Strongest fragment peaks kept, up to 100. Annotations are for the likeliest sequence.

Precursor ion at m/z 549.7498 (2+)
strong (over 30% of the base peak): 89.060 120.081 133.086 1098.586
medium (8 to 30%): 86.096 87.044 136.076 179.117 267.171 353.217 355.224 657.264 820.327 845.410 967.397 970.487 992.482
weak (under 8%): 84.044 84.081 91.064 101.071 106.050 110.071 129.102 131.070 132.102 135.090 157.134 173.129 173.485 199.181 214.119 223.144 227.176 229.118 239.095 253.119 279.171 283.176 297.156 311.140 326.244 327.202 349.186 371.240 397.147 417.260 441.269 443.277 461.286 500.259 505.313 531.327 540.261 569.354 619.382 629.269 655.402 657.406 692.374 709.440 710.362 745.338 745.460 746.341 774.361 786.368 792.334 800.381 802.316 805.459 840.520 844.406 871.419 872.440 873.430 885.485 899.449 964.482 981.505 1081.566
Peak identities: 132.102 is y1 +L; 279.171 is y2 +F; 397.147 is b4; 657.264 is b6 +PY; 820.327 is b7 +Y; 967.397 is b8 +F; 802.316 is b7-H2O; 629.269 is a6; 792.334 is a7; 86.096 is imm L/I; 110.071 is imm H; 120.081 is imm F; 136.076 is imm Y
Top hit: HGDSPYYFL, 95%
Modifications: none | Chemical formula: C53H67N11O15 | Monoisotopic mass: 1097.4818 Da | Precursor mass error: +2.9 ppm | Explained intensity: 22% | Cleavages seen: 4 of 8 | From protein: Gamma-secretase subunit APH-1A (APH1A, Q96BI3) | Residues: 150-158 | Taxon: Homo sapiens | Neutral mass: 1097.485 Da | Order not fixed by the main ion series: H1-S4, P5-Y6

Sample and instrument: This sample is of Homo sapiens origin. Recorded for this sample: run type: fraction series; strain: SK-N-MC expressing HLA-A*02:01; material: cells; health: Ewing sarcoma; treatment: untreated; extract: HLA class I peptides (bb7.2 immunoprecipitation); fraction: 8. The peptides went into the measurement without being digested by a protease. Acquisition instrument: Orbitrap Fusion.